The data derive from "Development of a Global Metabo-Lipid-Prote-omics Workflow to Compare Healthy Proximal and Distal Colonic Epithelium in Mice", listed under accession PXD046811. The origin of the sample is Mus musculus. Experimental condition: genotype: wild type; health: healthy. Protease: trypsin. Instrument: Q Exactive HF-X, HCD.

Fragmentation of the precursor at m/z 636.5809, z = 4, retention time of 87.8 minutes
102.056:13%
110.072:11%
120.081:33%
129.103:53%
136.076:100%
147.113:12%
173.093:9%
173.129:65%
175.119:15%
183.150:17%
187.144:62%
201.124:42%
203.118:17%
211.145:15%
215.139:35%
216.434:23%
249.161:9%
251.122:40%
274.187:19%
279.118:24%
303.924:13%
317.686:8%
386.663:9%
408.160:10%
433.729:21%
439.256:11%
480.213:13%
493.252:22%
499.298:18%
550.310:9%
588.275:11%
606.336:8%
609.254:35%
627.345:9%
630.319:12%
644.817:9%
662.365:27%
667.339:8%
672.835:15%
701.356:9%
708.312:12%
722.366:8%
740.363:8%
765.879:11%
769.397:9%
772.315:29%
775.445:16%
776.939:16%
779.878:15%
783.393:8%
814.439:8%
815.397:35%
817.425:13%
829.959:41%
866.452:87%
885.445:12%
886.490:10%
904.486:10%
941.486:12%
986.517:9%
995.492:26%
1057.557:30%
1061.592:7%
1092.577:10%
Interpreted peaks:
102.056: immonium E
129.103: y1-18
136.076: immonium Y
147.113: y1
386.663: y6^2+
439.256: internal-PIID
480.213: y4
499.298: b4
609.254: y5
662.365: b5
772.315: y6
775.445: b6
829.959: b14^2+
886.490: b15^2+
904.486: b7
941.486: y16^2+
1092.577: b9
Call: RIQTYLESTKPIIDLYEEM(+15.99)GK - 0.99
PTMs: oxidation on M19
Chemical formula: C113H183N27O37S
Theoretical neutral mass: 2542.2989 Da
Error: -1.7 ppm
Share of listed intensity explained: 31%
Cleavages seen: 10 of 20
From protein: UMP-CMP kinase (Cmpk1, Q9DBP5)
Location: 151-171
Taxon: Mus musculus
Order not fixed by the main ion series: R1-T4, S8-T9, K10-D14, E18-G20